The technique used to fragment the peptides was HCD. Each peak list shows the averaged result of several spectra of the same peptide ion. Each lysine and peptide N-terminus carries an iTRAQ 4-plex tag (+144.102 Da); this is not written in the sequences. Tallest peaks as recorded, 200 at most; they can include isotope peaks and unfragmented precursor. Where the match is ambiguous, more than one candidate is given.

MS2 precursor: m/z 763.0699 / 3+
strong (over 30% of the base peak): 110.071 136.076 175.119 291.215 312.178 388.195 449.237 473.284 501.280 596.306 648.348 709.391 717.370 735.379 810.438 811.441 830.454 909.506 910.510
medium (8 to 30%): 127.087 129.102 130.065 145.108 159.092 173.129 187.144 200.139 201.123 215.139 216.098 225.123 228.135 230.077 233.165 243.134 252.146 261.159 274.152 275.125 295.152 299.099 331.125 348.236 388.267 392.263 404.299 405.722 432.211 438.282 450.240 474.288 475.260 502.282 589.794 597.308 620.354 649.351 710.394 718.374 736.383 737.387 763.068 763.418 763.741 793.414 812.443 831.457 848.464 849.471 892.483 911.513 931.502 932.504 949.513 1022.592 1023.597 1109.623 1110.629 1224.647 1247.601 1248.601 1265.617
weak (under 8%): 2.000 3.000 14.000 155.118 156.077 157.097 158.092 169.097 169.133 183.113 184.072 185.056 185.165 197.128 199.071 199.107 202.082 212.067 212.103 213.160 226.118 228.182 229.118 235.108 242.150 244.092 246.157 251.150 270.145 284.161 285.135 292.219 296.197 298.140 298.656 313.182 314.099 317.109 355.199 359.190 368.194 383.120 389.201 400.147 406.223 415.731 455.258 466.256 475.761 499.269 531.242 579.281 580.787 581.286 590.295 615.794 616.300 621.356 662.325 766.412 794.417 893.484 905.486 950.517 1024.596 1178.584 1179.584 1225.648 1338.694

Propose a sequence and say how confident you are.
ENIFSLTNDSLVTLFHHR
Confidence: 99%
Also possible: none found

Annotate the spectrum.
y1 +R = 175.119; y2 +H = 312.178; y3 +H = 449.237; y3^2+ = 225.123; y4 +F = 596.306; y4^2+ = 298.656; y5 +L = 709.391; y5^2+ = 355.199; y6 +T = 810.438; y6^2+ = 405.722; y7 +V = 909.506; y7^2+ = 455.258; y8 +L = 1022.592; y9 +S = 1109.623; y10 +D = 1224.647; y11 +N = 1338.694; b1 +E = 274.152; b2 +N = 388.195; b3 +I = 501.280; b4 +F = 648.348; b5 +S = 735.379; b6 +L = 848.464; b7 +T = 949.513; b9 +ND = 1178.584; b10 +S = 1265.617; y1-NH3 = 158.092; y2-NH3 = 295.152; y3-NH3 = 432.211; y4-NH3 = 579.281; y6-NH3 = 793.414; y7-NH3 = 892.483; b5-H2O = 717.370; b6-H2O = 830.454; b7-H2O = 931.502; b10-H2O = 1247.601; a1 = 246.157; a3 = 473.284; a4 = 620.354; parent^3+ = 763.068; int SL-CO = 173.129; int SL-H2O = 183.113; int LV-CO = 185.165; int LT-CO = 187.144; int LT-H2O = 197.128; int NI-CO = 200.139; int SL = 201.123; int ND-CO = 202.082; int LV = 213.160; int LT = 215.139; int TN = 216.098; int NI = 228.135; int ND = 230.077; int IF-CO = 233.165; int FS = 235.108; int IF = 261.159; int HH = 275.125; int FH = 285.135; int NDS-H2O = 299.099; int NDS = 317.109; int TND = 331.125; int TLFH = 499.269; H immonium = 110.071; intact tag = 145.108; y2 13C = 313.182; b2 13C = 389.201; y6^2+ 13C = 406.223; y3 13C = 450.240; a3 13C = 474.288; b3 13C = 502.282; y4 13C = 597.308; a4 13C = 621.356; b4 13C = 649.351; y5 13C = 710.394; b5-H2O 13C = 718.374; b5 13C = 736.383; b5 13C2 = 737.387; y6-NH3 13C = 794.417; y6 13C = 811.441; y6 13C2 = 812.443; b6-H2O 13C = 831.457; b6 13C = 849.471; y7-NH3 13C = 893.484; y7 13C = 910.510; y7 13C2 = 911.513; b7-H2O 13C = 932.504; b7 13C = 950.517; y8 13C = 1023.597; y8 13C2 = 1024.596; y9 13C = 1110.629; b9 13C = 1179.584; y10 13C = 1225.648; b10-H2O 13C = 1248.601

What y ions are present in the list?
y1, y2, y3, y4, y5, y6, y7, y8, y9, y10 and y11.